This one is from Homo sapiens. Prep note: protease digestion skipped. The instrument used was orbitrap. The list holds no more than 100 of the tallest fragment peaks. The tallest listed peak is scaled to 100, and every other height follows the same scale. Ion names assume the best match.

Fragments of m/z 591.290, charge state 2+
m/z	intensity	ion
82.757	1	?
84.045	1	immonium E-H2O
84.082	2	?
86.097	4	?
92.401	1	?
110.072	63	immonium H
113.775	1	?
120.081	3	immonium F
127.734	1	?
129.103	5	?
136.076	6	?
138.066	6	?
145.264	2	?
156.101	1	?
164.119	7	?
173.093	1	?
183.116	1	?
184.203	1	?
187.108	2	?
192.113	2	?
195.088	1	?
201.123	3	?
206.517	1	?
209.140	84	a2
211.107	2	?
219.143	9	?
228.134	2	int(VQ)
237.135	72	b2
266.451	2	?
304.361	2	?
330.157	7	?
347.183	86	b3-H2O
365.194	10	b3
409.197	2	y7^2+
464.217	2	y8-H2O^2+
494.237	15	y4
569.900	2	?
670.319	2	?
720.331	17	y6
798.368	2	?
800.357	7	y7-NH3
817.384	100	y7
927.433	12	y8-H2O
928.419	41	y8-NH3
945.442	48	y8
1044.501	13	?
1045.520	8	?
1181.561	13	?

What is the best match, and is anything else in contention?
1. HVQPPEGRDF | near certain

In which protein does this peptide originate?
PIN2/TERF1-interacting telomerase inhibitor 1 (PINX1, Q96BK5), residues 280 to 289.

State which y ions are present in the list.
y4, y6, y7 and y8.

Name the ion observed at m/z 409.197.
m/z 409.197 represents y7^2+, namely the last 7 residues (PPEGRDF), charge 2+.